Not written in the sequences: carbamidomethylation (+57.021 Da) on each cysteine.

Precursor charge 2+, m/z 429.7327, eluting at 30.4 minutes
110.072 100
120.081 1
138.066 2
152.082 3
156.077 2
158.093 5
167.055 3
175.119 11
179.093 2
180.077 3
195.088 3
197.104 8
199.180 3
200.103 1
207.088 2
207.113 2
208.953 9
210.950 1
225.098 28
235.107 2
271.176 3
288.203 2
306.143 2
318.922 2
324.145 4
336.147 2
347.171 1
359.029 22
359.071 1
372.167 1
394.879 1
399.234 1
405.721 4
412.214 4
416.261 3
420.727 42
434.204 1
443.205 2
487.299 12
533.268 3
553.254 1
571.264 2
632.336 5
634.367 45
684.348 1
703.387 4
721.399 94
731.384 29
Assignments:
imm(H) 110.072
y6+ 721.399
y5+ 634.367
p-H2O++ 420.727
b2+ 225.098
y4+ 487.299
y1+ 175.119
a2+ 197.104
y1-NH3+ 158.093
y6-H2O+ 703.387
y2-NH3+ 271.176
y3+ 416.261
b2-H2O+ 207.088
b5+ 571.264
y2+ 288.203
int. SF 235.107
b4+ 443.205
int. SF-CO 207.113
int. SFA 306.143
int. SFAQ 434.204
int. FAQ 347.171
b3+ 372.167
b5-H2O+ 553.254
y3-NH3+ 399.234
b6+ 684.348
imm(F) 120.081
int. AQ 200.103
Call: HSFAQLR
Match confidence: 0.99
Mods: none
Molecular formula: C38H59N13O10
From protein: Trafficking protein particle complex subunit 10 (TRAPPC10, P48553)
Residues: 583-589
Organism: Homo sapiens
Neutral mass: 857.451 Da
Residues the ladder does not order: none

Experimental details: Organism: Homo sapiens. Which fragmentation method? HCD.